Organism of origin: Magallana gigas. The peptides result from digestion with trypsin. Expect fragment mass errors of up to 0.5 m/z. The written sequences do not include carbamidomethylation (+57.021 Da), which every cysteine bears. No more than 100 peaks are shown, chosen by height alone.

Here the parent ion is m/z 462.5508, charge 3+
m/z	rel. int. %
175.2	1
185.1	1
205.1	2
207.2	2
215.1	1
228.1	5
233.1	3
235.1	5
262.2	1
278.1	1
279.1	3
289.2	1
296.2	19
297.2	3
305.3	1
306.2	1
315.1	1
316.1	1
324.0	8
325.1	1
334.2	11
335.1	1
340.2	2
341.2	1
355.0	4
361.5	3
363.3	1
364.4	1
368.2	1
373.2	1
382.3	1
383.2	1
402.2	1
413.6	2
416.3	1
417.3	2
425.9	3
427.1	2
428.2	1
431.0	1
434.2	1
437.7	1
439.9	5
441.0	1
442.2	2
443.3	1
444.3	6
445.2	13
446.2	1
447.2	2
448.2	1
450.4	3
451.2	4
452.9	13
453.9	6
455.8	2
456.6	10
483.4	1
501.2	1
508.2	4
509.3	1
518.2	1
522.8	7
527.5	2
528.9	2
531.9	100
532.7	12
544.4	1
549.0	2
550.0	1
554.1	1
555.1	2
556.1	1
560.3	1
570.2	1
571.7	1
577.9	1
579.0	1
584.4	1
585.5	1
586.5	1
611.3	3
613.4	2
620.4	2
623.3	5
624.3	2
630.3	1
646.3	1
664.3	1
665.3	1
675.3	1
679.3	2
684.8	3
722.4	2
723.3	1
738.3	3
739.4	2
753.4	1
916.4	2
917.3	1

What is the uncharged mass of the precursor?
Taking the proton mass 1.00728 off the m/z and then multiplying by 3 gives 1384.631 Da.

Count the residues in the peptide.
It has 11 residues.

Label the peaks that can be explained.
623.3 -> y5 | 425.9 -> y7(2+) | 531.9 -> y9(2+) | 355.0 -> y9(3+) | 324.0 -> b2 | 439.9 -> b7(2+) | 522.8 -> y9-H2O(2+) | 611.3 -> b10-H2O(2+) | 296.2 -> a2 | 456.6 -> prec-H2O(3+) | 624.3 -> y5 13C

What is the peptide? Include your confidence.
CYPDKVDFVDK
Estimated probability: 99%